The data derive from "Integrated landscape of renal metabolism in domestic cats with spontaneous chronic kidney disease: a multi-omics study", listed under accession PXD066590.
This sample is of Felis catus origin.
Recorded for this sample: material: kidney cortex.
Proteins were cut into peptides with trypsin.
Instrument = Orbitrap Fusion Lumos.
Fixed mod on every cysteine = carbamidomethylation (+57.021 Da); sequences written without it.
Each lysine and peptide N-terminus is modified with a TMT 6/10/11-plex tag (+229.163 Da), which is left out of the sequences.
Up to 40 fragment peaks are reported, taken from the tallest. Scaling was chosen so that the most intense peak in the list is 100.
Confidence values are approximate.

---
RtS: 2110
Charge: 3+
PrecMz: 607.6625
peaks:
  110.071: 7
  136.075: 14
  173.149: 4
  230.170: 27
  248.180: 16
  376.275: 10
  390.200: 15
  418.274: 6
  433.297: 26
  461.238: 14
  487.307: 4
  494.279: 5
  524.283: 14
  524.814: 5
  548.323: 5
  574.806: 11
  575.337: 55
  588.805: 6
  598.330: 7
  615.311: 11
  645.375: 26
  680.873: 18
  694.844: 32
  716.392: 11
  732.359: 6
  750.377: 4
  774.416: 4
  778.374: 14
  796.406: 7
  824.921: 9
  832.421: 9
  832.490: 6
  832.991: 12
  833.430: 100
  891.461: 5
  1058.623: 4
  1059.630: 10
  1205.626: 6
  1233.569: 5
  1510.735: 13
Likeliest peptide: CAPGYLREPDGK - firm, 99%
PTMs: only the fixed ones; Chemical formula: C74[13C]8H131N19[15N]2O23S; Monoisotopic mass: 1819.9656 Da; Mass error: +0.0 ppm; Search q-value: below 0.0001; Precursor neutral mass: 1819.966 Da; Order not shown by the fragments: P3-G4
Interpreted peaks: 136.075 immonium Y, 230.170 intact tag, 376.275 y1, 390.200 b1, 433.297 y2, 461.238 b2, 524.283 b7²⁺, 548.323 y3, 588.805 b8²⁺, 615.311 b4, 645.375 y4, 680.873 y10²⁺, 694.844 b10²⁺, 716.392 y11²⁺, 750.377 a5, 774.416 y5, 778.374 b5, 891.461 b6